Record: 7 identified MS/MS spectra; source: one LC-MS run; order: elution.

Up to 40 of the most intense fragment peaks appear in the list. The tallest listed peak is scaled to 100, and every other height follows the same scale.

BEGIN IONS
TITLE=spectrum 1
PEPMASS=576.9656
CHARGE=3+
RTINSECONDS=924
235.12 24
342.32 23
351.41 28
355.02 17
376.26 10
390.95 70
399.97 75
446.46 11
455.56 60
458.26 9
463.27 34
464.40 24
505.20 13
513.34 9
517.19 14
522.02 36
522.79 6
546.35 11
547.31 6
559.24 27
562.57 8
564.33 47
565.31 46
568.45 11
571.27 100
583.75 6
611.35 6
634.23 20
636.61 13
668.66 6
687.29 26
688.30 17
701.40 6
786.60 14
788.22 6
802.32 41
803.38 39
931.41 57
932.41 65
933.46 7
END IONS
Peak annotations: 376.26 [y1], 463.27 [y2], 564.33 [y3], 701.40 [y4], 351.41 [y4++], 399.97 [y5++], 522.02 [y7++], 636.61 [y9++], 458.26 [b2], 687.29 [b4], 802.32 [b5], 931.41 [b6], 583.75 [b8++], 634.23 [b9++], 546.35 [y3-H2O], 571.27 [p-H2O+++]
Candidates:
#1 (+229.16)-IDNDDEPHTSK(+229.16) 99%
Elemental formula: C67[13C]8H119N17[15N]2O27
Bonds covered: 8 of 10
Neutral mass: 1727.875 Da

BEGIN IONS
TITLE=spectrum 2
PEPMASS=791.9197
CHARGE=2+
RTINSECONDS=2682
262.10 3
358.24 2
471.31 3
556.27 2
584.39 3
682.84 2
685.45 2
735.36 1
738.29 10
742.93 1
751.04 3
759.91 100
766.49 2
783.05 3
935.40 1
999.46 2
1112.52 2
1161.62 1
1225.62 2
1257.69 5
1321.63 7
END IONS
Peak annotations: 262.10 [y2], 999.46 [y9], 1112.52 [y10], 1225.62 [y11], 358.24 [b1], 471.31 [b2], 584.39 [b3], 685.45 [b4], 1321.63 [b10], 766.49 [b5-H2O], 783.05 [p-H2O++]
Candidates:
#1 (+229.16)-QLITVTM(+15.99)SSDSR 90%
Elemental formula: C62[13C]4H116N17[15N]O24S
Bonds covered: 5 of 11
Neutral mass: 1581.825 Da

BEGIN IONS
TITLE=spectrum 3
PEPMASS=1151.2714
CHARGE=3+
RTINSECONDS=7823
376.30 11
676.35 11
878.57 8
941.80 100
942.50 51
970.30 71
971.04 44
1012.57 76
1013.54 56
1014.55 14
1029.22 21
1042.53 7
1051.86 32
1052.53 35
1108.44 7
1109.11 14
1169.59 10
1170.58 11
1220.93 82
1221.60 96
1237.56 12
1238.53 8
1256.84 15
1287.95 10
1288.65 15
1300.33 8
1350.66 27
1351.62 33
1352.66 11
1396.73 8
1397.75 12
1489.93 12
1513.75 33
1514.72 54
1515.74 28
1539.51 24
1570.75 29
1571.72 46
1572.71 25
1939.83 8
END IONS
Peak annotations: 376.30 [y1], 878.57 [y7], 1169.59 [y9], 1396.73 [y11], 941.80 [y15++], 970.30 [y16++], 1051.86 [y17++], 1108.44 [y18++], 1220.93 [y20++], 1012.57 [b9], 1237.56 [b11], 1350.66 [b12], 676.35 [b12++], 1513.75 [b13], 1570.75 [b14], 1287.95 [b22++], 1042.53 [y17-H2O++], 1013.54 [b9 13C], 1238.53 [b11 13C]
Candidates:
#1 (+229.16)-GPTSGPQSAPQIYGPPQYNIQYSSSAAVK(+229.16) 90%
Elemental formula: C149[13C]8H241N37[15N]2O48
Bonds covered: 9 of 28
Neutral mass: 3450.792 Da

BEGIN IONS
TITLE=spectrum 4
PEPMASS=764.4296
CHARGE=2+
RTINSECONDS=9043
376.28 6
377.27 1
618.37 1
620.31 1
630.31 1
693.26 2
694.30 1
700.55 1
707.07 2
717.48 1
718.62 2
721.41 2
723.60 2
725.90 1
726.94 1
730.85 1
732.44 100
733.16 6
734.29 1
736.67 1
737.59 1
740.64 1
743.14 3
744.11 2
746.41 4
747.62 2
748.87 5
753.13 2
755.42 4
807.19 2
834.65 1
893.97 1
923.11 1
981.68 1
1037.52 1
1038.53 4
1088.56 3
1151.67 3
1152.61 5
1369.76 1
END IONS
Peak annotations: 376.28 [y1], 620.31 [y3], 721.41 [y4], 1038.53 [y7], 1151.67 [y8], 1037.52 [b7], 1152.61 [b8], 755.42 [p-H2O++]
Candidates:
#1 (+229.16)-M(+15.99)IGFLTEDK(+229.16) 90%
Elemental formula: C63[13C]8H116N12[15N]2O20S
Bonds covered: 6 of 8
Neutral mass: 1526.845 Da

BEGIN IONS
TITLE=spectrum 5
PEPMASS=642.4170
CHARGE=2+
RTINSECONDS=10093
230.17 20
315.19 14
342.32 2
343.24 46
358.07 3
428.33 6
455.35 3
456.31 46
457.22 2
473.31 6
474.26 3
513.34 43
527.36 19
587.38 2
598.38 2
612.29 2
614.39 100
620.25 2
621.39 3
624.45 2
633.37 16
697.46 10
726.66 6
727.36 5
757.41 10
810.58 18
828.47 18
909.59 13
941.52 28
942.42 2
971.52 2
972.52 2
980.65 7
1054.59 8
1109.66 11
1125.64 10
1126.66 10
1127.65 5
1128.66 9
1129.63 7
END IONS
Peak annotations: 474.26 [y4], 587.38 [y5], 757.41 [y7], 828.47 [y8], 941.52 [y9], 343.24 [b1], 456.31 [b2], 527.36 [b3], 697.46 [b5], 810.58 [b6], 909.59 [b7], 980.65 [b8], 1109.66 [b9], 358.07 [y3-NH3], 315.19 [a1], 428.33 [a2], 633.37 [p-H2O++], 942.42 [y9 13C]
Candidates:
#1 (+229.16)-LLALGLVAER 99%
Elemental formula: C56[13C]4H107N14[15N]O15
Bonds covered: 8 of 9
Neutral mass: 1282.819 Da

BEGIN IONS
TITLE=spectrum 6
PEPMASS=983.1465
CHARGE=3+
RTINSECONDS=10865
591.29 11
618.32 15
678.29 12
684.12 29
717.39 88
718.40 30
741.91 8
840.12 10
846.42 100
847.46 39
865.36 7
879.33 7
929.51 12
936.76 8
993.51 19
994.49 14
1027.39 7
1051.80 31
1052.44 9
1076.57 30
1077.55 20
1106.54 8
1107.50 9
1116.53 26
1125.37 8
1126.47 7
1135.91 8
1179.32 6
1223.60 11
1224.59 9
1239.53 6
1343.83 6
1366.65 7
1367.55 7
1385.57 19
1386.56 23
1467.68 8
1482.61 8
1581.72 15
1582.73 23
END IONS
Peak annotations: 591.29 [y5], 678.29 [y6], 846.42 [y8], 993.51 [y9], 1106.54 [y10], 1366.65 [y12], 684.12 [y12++], 936.76 [y16++], 618.32 [b4], 717.39 [b5], 1076.57 [b8], 1223.60 [b9], 1581.72 [b12], 840.12 [b13++], 1051.80 [b16++], 1135.91 [b18++], 1179.32 [b19++], 1343.83 [b22++], 1107.50 [y19-NH3++ or y19-H2O++], 718.40 [b5 13C], 847.46 [y8 13C], 994.49 [y9 13C], 1077.55 [b8 13C], 1224.59 [b9 13C], 1367.55 [y12 13C]
Candidates:
#1 (+229.16)-DTTAVPYVFQDDPYLM(+15.99)PASSLESR 90%
Elemental formula: C128[13C]4H200N29[15N]O44S
Bonds covered: 12 of 23
Neutral mass: 2946.418 Da

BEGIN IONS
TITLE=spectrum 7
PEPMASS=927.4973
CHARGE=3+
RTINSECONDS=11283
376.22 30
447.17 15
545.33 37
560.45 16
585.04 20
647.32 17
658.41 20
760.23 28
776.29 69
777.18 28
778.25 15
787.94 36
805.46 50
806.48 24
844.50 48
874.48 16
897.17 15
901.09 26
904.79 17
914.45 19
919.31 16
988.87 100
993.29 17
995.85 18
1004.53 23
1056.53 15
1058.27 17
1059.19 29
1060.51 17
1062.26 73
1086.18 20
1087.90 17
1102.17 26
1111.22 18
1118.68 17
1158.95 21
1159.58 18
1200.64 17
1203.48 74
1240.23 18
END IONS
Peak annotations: 545.33 [y4], 658.41 [y5], 805.46 [y6], 897.17 [y15++], 988.87 [b16++], 1062.26 [b17++], 1118.68 [b18++], 806.48 [y6 13C]
Candidates:
#1 (+229.16)-ANFTLPDVGDFLDEVLFIELQR 90%
Elemental formula: C126[13C]4H199N28[15N]O38
Bonds covered: 4 of 21
Neutral mass: 2779.470 Da

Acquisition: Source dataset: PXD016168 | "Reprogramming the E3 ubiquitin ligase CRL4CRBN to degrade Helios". This one is from Homo sapiens. Recorded for this sample: run type: fraction series; strain: Jurkat; material: cells; health: T-cell acute lymphoblastic leukemia cell line; time: 4 hours; tmt channels: vehicle (DMSO) x3, ALV1 1 µM, ALV2 1 µM; fraction: 2. Digest: trypsin. Acquisition details: instrument Orbitrap Fusion Lumos, fragmentation CID. Fragment masses are of low resolution, good to about 0.5 m/z.